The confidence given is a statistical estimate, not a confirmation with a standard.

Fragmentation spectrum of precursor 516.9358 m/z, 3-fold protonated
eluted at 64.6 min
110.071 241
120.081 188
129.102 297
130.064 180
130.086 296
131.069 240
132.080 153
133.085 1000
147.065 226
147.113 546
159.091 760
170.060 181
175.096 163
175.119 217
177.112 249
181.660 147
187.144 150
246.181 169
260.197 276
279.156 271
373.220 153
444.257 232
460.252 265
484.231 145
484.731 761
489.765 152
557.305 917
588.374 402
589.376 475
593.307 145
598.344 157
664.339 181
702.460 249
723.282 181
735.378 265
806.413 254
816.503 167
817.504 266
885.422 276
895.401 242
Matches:
1. ALEHAAAAAWPGVER (confidence 99%)
Chemical formula: C69H105N21O20; Explained intensity: 30%; Cleavages seen: 7 of 14; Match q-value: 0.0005; Protein match: Probable histone acetyltransferase Rv0428c (Rv0428c, P96274); Residues: 74-88; Residues the ladder does not order: A1-A6, G12-E14
Assigned peaks:
mz,ion
110.07,immonium H
159.09,immonium W
175.12,y1
279.16,y5^2+
460.25,y4
557.31,y5
593.31,b6
664.34,b7
735.38,b8
806.41,b9

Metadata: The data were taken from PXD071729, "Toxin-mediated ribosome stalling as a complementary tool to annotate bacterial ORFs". The origin of the sample is Mycobacterium tuberculosis H37Rv. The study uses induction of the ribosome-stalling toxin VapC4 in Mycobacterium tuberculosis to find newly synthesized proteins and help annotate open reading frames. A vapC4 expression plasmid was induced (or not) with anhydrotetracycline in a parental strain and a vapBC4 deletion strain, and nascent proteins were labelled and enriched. Digestion was done with trypsin. What were the spectra measured on? Orbitrap Eclipse.